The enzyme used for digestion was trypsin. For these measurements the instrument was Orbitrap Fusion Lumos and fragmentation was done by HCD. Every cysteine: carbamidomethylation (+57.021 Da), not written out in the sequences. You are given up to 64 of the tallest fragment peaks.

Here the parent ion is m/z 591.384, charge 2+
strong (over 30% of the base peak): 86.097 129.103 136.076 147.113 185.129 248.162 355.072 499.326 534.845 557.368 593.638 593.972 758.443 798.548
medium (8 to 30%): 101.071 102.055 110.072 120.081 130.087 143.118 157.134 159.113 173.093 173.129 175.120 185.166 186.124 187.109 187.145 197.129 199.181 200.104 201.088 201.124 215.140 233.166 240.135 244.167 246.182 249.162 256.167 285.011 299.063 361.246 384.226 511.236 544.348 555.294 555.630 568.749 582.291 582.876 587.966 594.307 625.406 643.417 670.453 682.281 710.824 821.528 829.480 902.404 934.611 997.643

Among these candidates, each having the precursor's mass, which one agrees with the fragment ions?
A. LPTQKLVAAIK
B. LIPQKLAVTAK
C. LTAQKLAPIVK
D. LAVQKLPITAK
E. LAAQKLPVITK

Answer: E
Compare the matched b and y ions: 2 for A, 2 for B, 4 for C, 5 for D and 15 for E.

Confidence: 99%
Fragment matches: immonium L/I (86.10); immonium Q (101.07); y(1)-H2O (129.10); y(1)-NH3 (130.09); y(1) (147.11); a(2) (157.13); b(2) (185.13); y(2) (248.16); b(3) (256.17); y(3) (361.25); b(4) (384.23); y(9)^2 (499.33); y(10)^2 (534.85); y(5) (557.37); p-NH3^2 (582.88); b(6) (625.41); y(6) (670.45); y(7) (798.55); b(8) (821.53); b(9) (934.61); y(9) (997.64)